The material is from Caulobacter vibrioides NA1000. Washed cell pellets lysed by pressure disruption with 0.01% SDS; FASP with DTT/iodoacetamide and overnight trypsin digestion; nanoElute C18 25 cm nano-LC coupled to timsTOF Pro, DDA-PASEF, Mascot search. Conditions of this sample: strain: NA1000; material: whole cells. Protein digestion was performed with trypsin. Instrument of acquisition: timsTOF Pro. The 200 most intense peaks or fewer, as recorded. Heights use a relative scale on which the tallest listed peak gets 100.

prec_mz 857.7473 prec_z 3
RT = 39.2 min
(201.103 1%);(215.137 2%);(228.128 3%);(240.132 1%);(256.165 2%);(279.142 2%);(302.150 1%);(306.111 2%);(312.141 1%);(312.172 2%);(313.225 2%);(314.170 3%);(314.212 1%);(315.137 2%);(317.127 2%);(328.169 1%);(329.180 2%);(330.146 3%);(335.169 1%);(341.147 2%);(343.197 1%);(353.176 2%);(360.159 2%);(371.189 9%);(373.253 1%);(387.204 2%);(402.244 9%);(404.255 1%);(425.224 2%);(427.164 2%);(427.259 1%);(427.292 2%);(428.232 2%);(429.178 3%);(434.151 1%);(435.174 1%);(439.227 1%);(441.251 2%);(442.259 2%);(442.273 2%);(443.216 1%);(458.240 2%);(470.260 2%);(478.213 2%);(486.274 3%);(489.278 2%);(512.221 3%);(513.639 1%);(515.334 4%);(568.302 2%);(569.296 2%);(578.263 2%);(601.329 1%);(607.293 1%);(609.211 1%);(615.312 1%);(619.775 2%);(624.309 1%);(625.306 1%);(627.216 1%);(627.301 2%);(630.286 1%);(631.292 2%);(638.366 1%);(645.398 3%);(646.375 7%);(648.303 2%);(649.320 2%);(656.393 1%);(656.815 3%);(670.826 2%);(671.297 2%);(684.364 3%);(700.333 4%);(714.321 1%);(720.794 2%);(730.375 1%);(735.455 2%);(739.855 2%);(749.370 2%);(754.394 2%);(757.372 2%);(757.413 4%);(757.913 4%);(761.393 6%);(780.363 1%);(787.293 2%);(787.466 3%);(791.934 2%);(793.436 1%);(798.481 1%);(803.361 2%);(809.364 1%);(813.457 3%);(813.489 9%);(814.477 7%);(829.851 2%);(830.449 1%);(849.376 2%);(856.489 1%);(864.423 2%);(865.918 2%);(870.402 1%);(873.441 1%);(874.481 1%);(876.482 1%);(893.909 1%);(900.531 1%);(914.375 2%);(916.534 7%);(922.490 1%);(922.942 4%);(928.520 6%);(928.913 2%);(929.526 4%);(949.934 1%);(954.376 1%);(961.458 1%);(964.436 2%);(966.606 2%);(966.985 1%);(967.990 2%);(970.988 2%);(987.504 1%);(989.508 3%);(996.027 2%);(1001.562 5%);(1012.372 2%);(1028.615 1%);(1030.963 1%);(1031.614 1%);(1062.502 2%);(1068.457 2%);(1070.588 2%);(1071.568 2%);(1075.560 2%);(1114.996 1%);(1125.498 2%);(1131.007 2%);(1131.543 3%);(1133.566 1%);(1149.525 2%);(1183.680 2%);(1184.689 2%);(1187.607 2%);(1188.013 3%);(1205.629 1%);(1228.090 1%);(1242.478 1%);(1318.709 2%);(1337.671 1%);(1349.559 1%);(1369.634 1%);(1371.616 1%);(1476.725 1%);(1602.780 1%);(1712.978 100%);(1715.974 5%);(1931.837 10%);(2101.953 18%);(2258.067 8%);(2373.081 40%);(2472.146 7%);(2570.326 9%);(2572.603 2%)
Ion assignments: 402.24 (y4) | 515.33 (y5) | 646.38 (y6) | 761.39 (y7) | 874.48 (y8) | 989.51 (y9) | 1133.57 (y11) | 864.42 (y17(2+)) | 2101.95 (y20) | 2258.07 (y22) | 2373.08 (y23) | 2472.15 (y24) | 314.17 (b3) | 371.19 (b4) | 470.26 (b5) | 630.29 (b6) | 849.38 (b17(2+)) | 1149.53 (b23(2+)) | 353.18 (b4-18) | 343.20 (a4) | 317.13 (int GVC[Carbamidomethyl]) | 329.18 (int LAGS) | 360.16 (int LDM)
Possible sequences:
* VVDGVC[Carbamidomethyl]VDDHGTLAGSDLDMIGAVR, probability 0.99
Mods: carbamidomethylation on C6
Formula: C106H175N31O39S2
Error: +3.7 ppm
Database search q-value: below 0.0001
Neutral mass: 2570.220 Da
Another precursor seems to contribute: KQEGGALIGAAAGALLGSK (2+), giving 645.40 (y7) | 684.36 (b7) | 787.47 (y9) | 1028.62 (y12)